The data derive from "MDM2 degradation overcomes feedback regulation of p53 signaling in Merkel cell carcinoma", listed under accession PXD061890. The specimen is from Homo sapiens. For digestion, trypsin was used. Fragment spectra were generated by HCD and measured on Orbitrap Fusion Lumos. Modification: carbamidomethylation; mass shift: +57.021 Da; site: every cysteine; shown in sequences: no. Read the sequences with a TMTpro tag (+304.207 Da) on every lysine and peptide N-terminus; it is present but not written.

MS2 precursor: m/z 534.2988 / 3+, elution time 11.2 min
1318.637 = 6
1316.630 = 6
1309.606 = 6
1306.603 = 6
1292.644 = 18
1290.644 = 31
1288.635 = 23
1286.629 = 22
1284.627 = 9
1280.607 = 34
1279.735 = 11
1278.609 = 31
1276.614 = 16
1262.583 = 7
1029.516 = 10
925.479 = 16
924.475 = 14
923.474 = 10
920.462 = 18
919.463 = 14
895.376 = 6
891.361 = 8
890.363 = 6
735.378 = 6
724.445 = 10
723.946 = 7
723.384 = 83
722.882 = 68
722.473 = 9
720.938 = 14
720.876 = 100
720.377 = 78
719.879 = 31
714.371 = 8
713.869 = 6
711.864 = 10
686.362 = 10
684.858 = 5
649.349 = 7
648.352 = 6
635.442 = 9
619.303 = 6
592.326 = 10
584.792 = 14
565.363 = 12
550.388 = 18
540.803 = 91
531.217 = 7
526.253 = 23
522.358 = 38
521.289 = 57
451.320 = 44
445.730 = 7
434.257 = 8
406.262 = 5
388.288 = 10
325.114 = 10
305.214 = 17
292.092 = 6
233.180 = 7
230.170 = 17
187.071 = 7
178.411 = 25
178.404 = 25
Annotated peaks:
305.214: intact tag
406.262: b1+
451.320: y1+
521.289: b2+
540.803: y7++
550.388: y2+
592.326: b3+
Candidates:
#1 TDAPQPDVK + a sodium ion in place of a proton (+21.982 Da) (site open): 85%
Source protein: Calnexin (CANX, P27824)
Position in protein: 517-525
Measured neutral mass: 1599.875 Da